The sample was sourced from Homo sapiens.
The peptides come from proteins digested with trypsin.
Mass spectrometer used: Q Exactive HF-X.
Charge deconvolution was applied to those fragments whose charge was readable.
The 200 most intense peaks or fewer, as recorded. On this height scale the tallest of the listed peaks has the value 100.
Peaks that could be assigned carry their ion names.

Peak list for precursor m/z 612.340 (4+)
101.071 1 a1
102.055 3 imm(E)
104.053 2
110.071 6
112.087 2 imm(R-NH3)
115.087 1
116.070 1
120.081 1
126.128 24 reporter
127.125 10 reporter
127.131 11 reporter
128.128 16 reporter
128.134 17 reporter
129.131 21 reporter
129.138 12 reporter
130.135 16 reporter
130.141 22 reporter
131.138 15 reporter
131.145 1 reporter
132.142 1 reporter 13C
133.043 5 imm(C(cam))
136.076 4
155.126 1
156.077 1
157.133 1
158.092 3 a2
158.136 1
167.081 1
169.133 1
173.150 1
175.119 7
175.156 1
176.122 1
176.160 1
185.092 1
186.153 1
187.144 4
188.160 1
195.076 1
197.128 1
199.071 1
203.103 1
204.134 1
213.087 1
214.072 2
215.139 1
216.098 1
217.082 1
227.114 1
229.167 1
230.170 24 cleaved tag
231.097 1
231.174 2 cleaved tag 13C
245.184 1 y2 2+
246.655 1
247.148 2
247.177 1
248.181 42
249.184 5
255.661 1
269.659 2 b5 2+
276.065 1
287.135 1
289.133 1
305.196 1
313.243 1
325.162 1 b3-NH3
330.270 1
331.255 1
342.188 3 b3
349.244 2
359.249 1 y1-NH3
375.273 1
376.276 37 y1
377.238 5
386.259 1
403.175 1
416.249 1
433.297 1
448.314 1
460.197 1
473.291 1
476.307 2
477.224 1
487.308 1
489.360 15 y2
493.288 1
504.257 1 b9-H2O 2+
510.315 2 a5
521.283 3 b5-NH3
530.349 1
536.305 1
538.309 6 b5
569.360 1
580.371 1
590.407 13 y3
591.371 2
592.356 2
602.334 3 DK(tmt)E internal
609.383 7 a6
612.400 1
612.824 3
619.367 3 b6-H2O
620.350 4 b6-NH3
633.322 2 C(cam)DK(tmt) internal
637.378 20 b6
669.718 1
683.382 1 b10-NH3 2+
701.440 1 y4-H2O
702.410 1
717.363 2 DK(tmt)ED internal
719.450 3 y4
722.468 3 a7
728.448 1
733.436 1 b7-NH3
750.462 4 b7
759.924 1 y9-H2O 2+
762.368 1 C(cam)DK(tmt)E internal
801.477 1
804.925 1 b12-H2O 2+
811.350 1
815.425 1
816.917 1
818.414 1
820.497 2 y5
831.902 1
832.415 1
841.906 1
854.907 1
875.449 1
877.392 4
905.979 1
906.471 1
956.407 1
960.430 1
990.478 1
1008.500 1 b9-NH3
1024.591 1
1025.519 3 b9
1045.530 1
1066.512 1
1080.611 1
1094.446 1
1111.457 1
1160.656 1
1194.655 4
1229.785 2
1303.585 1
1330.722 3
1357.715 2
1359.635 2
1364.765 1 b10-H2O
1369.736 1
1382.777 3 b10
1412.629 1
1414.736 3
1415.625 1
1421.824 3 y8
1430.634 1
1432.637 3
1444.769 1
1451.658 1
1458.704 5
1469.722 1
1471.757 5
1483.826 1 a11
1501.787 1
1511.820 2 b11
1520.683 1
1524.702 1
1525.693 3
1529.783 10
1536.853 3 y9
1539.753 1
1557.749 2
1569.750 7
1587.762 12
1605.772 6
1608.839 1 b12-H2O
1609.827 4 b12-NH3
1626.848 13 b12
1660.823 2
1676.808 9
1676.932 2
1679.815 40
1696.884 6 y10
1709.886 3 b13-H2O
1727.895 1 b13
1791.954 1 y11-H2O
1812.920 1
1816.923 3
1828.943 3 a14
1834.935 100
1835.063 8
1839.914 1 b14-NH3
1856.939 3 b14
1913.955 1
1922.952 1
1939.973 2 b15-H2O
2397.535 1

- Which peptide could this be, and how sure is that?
  QGRPVVIC(cam)DK(tmt)EDTETIK(tmt)
Reliability: very high

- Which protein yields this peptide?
  Glutamine--fructose-6-phosphate aminotransferase [isomerizing] 1 (GFPT1, Q06210), residues 631 to 647.

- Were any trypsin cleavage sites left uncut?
  1 missed: after K10.

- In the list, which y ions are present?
  y1, y2, y3, y4, y5, y8, y9 and y10.